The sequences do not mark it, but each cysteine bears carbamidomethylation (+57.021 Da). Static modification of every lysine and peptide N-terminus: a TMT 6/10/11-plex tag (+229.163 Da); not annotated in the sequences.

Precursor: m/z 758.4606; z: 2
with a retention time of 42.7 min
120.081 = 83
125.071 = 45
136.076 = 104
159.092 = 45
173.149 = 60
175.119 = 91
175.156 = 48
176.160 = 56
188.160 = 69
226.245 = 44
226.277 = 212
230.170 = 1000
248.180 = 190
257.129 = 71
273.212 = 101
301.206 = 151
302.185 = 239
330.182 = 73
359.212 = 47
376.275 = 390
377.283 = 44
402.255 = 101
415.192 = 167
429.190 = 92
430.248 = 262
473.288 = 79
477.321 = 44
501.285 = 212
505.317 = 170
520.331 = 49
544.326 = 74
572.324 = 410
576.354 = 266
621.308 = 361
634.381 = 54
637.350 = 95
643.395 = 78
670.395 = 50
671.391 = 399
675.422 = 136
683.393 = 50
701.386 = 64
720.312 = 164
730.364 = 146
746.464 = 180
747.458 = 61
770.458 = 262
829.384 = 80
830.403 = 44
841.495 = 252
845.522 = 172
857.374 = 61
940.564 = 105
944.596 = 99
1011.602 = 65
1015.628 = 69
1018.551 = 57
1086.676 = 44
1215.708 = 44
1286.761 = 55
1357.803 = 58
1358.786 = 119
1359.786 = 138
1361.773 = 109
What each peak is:
376.275,y1 +K
505.317,y2 +E
576.354,y3 +A
675.422,y4 +V
746.464,y5 +A
845.522,y6 +V
944.596,y7 +V
1015.628,y8 +A
1086.676,y9 +A
1215.708,y10 +E
301.206,b1 +A
430.248,b2 +E
501.285,b3 +A
572.324,b4 +A
671.391,b5 +V
770.458,b6 +V
841.495,b7 +A
940.564,b8 +V
1011.602,b9 +A
273.212,a1
402.255,a2
473.288,a3
544.326,a4
643.395,a5
230.170,whole tag
Leading candidate: AEAAVVAVAEK, 99%
Elemental formula: C62[13C]8H120N14[15N]2O20
Calculated mass: 1514.9074 Da
Mass error: -0.5 ppm
Matched intensity: 58%
Protein: Selenoprotein H (SELENOH, Q8IZQ5)
Residues: 10-20
Species: Homo sapiens
Observed mass: 1514.907 Da

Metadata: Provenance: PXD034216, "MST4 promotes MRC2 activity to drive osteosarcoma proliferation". Species: Homo sapiens. Sample details: strain: SaOS-2; material: osteosarcoma cells; tmt mix: MST4 overexpression and empty vector control, three replicates each. The peptides come from proteins digested with trypsin. Mass spectrometer: Orbitrap Fusion. Fragmentation method: HCD.